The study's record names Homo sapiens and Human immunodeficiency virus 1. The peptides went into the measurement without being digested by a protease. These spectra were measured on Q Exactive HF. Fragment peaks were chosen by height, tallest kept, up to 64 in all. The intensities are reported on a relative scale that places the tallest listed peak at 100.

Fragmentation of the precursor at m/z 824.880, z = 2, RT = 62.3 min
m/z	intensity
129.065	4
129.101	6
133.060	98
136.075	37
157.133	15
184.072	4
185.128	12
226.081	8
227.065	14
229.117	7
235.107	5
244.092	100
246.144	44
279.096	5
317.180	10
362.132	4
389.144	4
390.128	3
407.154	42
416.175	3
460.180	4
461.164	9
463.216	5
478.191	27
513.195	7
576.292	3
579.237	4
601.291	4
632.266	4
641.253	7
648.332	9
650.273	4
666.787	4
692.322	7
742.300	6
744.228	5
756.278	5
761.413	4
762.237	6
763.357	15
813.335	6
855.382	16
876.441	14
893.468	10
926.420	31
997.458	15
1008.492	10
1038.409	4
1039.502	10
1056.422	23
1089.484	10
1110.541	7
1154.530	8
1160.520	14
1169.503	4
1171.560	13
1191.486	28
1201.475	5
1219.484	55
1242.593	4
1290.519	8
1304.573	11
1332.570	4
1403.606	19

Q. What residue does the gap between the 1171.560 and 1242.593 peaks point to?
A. Peak-to-peak difference 71.033; matches alanine (A), residue mass 71.037.

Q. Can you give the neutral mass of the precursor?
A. That works out to 1647.745 Da: (m/z − 1.00728) × 2.

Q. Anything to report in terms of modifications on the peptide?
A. No, nothing to report.

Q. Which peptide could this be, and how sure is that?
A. DQYAYDGKDYIALN, secure

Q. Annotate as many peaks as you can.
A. 133.060 [y1]; 136.075 [imm. Y]; 157.133 [internal-IA-28]; 185.128 [internal-IA]; 226.081 [b2-18]; 227.065 [b2-17]; 229.117 [y2-17]; 235.107 [internal-YA]; 244.092 [b2]; 246.144 [y2]; 279.096 [internal-YD]; 317.180 [y3]; 389.144 [b3-18]; 390.128 [b3-17]; 407.154 [b3]; 416.175 [internal-DGKD]; 460.180 [b4-18]; 461.164 [b4-17]; 463.216 [internal-DYIA]; 478.191 [b4]; 513.195 [internal-YAYD]; 641.253 [b5]; 666.787 [b11(2+)]; 756.278 [b6]; 876.441 [y8-17]; 893.468 [y8]; 1008.492 [y9]; 1038.409 [b9-18]; 1056.422 [b9]; 1154.530 [y10-17]; 1171.560 [y10]; 1191.486 [a10]; 1201.475 [b10-18]; 1219.484 [b10]; 1242.593 [y11]; 1304.573 [a11]; 1332.570 [b11]; 1403.606 [b12]

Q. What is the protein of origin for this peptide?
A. HLA class I histocompatibility antigen, B alpha chain (HLA-B, P01889, Homo sapiens), residues 138 to 151.

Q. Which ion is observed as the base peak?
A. The ion b2 gives the peak at m/z 244.092; it corresponds to the first 2 residues (DQ), charge 1+.

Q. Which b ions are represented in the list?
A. b2, b3, b4, b5, b6, b9, b10, b11 and b12.